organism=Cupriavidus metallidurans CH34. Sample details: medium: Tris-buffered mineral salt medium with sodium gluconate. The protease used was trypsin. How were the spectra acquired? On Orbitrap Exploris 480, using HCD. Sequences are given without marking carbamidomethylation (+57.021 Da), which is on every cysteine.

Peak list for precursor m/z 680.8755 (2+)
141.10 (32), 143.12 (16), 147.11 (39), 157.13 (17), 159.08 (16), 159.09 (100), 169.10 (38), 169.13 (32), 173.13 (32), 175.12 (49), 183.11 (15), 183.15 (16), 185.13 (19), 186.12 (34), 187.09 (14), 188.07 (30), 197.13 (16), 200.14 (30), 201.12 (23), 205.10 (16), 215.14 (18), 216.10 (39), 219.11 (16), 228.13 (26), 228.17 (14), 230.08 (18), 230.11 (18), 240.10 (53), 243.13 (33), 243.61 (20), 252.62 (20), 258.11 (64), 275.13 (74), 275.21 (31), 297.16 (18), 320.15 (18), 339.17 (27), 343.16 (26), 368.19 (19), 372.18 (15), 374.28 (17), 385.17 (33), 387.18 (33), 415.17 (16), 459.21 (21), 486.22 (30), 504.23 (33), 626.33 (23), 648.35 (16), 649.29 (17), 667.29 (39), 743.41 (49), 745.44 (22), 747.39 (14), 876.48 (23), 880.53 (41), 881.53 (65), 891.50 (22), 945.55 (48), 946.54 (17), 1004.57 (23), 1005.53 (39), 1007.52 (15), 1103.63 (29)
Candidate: EQVLANLDAFLK, fairly high, 90%
Precursor error: -2.5 ppm
Intensity explained: 15%
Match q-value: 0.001
From protein: DNA 3'-5' helicase (addA, Q1LLG6)
Observed mass: 1359.736 Da
Stretches of unproven order: E1-Q2, A5-L11
Fragment annotation: y1 at 147.11, a2 at 230.11, b2-H2O at 240.10, b2 at 258.11, b3-H2O at 339.17, y8 at 891.50, y9 at 1004.57, y10 at 1103.63